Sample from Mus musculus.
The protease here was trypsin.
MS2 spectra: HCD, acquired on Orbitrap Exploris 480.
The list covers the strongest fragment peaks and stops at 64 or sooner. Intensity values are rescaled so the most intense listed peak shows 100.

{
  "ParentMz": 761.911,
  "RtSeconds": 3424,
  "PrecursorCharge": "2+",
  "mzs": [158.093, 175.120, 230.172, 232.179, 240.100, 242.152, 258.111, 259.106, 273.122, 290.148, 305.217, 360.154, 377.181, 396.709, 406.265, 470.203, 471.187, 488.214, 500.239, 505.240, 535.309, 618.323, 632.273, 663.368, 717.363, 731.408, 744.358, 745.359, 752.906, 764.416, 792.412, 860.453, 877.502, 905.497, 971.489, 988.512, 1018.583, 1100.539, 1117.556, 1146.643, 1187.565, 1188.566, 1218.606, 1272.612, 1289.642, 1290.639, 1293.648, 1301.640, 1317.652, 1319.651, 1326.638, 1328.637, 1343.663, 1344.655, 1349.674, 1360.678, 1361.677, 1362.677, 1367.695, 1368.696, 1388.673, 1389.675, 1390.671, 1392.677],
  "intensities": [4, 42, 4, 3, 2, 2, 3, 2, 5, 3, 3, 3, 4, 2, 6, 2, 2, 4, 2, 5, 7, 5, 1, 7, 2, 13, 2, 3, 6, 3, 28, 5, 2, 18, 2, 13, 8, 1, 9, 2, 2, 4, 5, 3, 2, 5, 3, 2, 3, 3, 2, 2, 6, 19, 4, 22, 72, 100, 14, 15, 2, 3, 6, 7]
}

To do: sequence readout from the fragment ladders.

Precursor (2+) at m/z 761.911: neutral mass 1521.807 Da.

y ions in order from the C-terminus, measured from water plus a proton (19.018):
y1 175.120: +156.102 = R
y2 290.148: +115.028 = D
y3 377.181: +87.033 = S
y4 505.240: +128.059 = Q
y5 618.323: +113.083 = L/I
y6 731.408: +113.085 = L/I
y7 860.453: +129.045 = E
y8 988.512: +128.059 = Q
y9 1117.556: +129.044 = E
End of the y ladder to MH+: 405.26 = T with the terminal +304.21

Stepping through the b ions from the N-terminus, beginning from a proton (1.007):
b1 406.265: +405.258 = T with the terminal +304.21
b2 535.309: +129.044 = E
b3 663.368: +128.059 = Q
b4 792.412: +129.044 = E
b5 905.497: +113.085 = L/I
b6 1018.583: +113.086 = L/I
b7 1146.643: +128.060 = Q
Final b -> MH+ less water: 358.16 = an unassigned stretch

The peptide matched here is [+304.2071]-TEQEIIQSDR; its mass is calculated as 1521.796 Da. The ladders do not distinguish L from I.

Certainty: very strong, 99%
Assigned peaks: 158.093 y1-NH3+, 175.120 y1+, 273.122 y2-NH3+, 290.148 y2+, 305.217 whole tag, 360.154 y3-NH3+, 377.181 y3+, 406.265 b1+, 488.214 y4-NH3+, 500.239 int. EQEI, 505.240 y4+, 535.309 b2+, 618.323 y5+, 663.368 b3+, 731.408 y6+, 752.906 p-H2O++, 764.416 a4+, 792.412 b4+, 860.453 y7+, 877.502 a5+, 905.497 b5+, 971.489 y8-NH3+, 988.512 y8+, 1018.583 b6+, 1100.539 y9-NH3+, 1117.556 y9+, 1146.643 b7+